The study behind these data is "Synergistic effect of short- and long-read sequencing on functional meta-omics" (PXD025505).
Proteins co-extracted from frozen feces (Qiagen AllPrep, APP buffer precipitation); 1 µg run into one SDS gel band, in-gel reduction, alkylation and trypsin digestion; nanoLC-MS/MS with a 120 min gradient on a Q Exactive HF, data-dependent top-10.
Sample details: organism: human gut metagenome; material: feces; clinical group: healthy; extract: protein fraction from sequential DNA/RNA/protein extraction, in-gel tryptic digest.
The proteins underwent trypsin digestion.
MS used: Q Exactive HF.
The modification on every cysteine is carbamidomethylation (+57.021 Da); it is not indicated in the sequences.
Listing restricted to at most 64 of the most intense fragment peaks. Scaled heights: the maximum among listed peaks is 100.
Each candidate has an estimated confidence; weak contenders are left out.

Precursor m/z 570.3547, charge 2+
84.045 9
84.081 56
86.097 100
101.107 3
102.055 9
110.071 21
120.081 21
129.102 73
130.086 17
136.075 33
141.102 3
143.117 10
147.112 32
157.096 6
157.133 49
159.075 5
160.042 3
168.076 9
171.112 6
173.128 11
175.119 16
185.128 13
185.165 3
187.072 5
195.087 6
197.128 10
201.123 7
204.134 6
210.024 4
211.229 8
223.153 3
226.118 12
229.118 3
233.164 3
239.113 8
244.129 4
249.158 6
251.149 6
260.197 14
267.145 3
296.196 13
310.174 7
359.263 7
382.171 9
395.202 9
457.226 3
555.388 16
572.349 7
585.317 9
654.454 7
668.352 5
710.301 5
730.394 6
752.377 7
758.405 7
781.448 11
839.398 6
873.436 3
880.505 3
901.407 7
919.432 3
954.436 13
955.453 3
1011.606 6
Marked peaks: 84.045 [imm(E-H2O)], 84.081 [imm(K-NH3)], 86.097 [imm(L/I)], 101.107 [a(1)], 102.055 [imm(E)], 129.102 [y(1)-H2O], 130.086 [y(1)-NH3], 147.112 [y(1)], 226.118 [b(2)-H2O], 244.129 [b(2)], 260.197 [y(2)], 296.196 [VPV internal], 359.263 [y(3)], 457.226 [DEIV internal], 555.388 [y(5)], 585.317 [b(5)], 654.454 [y(6)], 781.448 [b(7)], 880.505 [b(8)], 1011.606 [y(9)]
Sequences that fit:
1. KDEIVPVVIK (confidence 99%)
Modifications: none | Formula: C53H94N12O15 | Monoisotopic mass: 1138.6962 Da | Error: -1.2 ppm | Explained intensity: 51% | Cleavages seen: 7 of 9 | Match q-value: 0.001 | Precursor neutral mass: 1138.695 Da | Specificity: one end was not made by the enzyme